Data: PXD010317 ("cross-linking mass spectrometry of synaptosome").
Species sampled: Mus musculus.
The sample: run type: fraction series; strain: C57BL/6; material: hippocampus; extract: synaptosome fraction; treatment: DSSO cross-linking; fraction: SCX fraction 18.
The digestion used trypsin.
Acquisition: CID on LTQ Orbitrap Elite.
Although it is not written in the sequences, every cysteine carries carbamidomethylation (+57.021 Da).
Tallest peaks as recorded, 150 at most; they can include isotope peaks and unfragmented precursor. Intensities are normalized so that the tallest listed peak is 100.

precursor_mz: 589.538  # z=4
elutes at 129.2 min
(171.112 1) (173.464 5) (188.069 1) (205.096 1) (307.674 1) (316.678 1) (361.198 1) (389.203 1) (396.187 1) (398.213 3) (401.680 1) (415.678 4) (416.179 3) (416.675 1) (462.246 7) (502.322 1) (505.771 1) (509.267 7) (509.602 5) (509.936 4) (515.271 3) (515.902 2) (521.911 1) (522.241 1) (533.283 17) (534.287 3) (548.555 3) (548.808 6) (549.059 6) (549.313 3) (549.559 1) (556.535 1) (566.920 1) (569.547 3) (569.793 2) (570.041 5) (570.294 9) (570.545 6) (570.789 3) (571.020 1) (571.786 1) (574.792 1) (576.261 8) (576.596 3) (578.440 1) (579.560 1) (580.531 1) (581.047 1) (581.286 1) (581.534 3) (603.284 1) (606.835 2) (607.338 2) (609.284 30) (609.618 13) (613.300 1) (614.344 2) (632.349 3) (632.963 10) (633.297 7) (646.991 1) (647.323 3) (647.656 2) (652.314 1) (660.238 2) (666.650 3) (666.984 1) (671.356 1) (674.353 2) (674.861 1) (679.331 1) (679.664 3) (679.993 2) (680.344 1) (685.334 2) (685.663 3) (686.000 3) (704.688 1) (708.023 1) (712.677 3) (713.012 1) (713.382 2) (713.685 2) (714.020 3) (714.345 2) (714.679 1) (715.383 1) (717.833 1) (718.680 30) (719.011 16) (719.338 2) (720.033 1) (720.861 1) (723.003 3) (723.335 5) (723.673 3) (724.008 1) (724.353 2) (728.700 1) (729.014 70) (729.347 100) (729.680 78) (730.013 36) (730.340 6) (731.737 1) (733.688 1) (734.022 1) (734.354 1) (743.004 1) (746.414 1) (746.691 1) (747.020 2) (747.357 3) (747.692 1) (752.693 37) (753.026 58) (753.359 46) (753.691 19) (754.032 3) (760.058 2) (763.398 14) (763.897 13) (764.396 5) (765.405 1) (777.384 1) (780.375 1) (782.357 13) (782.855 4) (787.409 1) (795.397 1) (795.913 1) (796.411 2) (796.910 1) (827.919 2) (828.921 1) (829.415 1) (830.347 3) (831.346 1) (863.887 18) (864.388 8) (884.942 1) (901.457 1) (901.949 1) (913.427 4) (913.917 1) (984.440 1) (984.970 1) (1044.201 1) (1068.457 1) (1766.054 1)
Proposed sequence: VAMS(+27.99)HFEPSEYIRYDLLEK
Reliability: 0.80
Assigned peaks:
502.322 → y4
606.835 → y9(2+)
671.356 → y10(2+) +E
763.398 → y12(2+) +PS
509.267 → y12(3+)
827.919 → y13(2+) +E
901.457 → y14(2+) +F
646.991 → y15(3+) +H
685.334 → y16(3+) +S(+27.99)
729.014 → y17(3+) +M
752.693 → y18(3+) +A
171.112 → b2 +VA
830.347 → b7
415.678 → b7(2+)
416.179 → b7(2+) M+1
509.602 → y12(3+) M+1
509.936 → y12(3+) M+2
607.338 → y9(2+) M+1
685.663 → y16(3+) M+1
686.000 → y16(3+) M+2
729.347 → y17(3+) M+1
729.680 → y17(3+) M+2
730.013 → y17(3+) M+3
753.026 → y18(3+) M+1
753.359 → y18(3+) M+2
753.691 → y18(3+) M+3
763.897 → y12(2+) M+1
764.396 → y12(2+) M+2
831.346 → b7 M+1